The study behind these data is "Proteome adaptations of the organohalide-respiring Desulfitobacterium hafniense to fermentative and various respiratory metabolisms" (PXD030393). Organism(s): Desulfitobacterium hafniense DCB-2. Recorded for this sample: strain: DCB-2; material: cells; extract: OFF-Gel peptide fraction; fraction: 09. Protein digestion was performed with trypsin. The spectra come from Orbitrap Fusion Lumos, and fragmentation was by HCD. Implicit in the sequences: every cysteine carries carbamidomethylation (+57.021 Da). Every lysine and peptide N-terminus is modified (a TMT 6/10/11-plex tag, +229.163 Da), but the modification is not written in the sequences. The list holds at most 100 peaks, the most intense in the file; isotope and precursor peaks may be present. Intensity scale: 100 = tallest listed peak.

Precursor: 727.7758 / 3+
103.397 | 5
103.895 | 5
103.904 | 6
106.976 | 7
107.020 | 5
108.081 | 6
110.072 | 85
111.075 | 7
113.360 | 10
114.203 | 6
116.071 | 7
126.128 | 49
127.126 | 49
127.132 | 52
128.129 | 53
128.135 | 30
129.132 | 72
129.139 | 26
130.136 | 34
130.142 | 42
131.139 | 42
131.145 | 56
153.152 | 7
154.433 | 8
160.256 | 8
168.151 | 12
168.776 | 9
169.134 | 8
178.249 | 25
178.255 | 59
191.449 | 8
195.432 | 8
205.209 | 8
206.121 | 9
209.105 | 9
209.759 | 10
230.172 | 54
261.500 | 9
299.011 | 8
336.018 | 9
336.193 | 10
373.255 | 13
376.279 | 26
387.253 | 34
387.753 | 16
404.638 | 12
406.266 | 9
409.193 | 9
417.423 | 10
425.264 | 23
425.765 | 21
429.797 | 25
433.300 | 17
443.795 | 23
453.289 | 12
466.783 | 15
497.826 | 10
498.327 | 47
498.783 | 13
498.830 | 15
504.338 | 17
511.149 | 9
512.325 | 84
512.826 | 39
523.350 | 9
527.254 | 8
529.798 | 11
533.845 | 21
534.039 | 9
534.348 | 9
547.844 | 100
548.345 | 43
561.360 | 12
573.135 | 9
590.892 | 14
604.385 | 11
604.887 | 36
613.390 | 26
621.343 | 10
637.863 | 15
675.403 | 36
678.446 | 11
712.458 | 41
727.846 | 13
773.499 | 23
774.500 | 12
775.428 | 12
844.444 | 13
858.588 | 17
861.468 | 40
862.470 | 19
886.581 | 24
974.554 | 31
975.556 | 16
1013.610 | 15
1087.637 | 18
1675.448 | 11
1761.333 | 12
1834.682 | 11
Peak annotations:
ion	m/z
b6^2	547.844
imm H	110.072
b5^2	512.325
reporter	129.132
reporter	131.145
whole tag	230.172
reporter	128.129
reporter	127.132
reporter	127.126
reporter	126.128
b6^2 M+1	548.345
reporter	130.142
reporter	131.139
y7	861.468
b5^2 M+1	512.826
y5	675.403
b3^2	387.253
reporter	130.136
y8	974.554
reporter	128.135
y1	376.279
reporter	129.139
b4	886.581
b4^2	443.795
b3	773.499
y7 M+1	862.470
y9	1087.637
y3	504.338
y2	433.300
a4	858.588
y8 M+1	975.556
b3^2 M+1	387.753
y7-NH3	844.444
b3 M+1	774.500
y4	561.360
b7^2	604.385
HA internal	209.105
imm H M+1	111.075
Candidates: {"KGEIHALLGENGAGK": 0.99}
Modifications: only the fixed ones; Formula: C88[13C]12H168N23[15N]3O27; Precursor error: +7.8 ppm; Explained intensity: 62%; Protein: ABC transporter related (Dhaf_2258, B8FSS8); Location: 30-44; Organism: Desulfitobacterium hafniense; Measured neutral mass: 2180.306 Da; Residues whose order the peaks leave open: K1-E3, G9-E10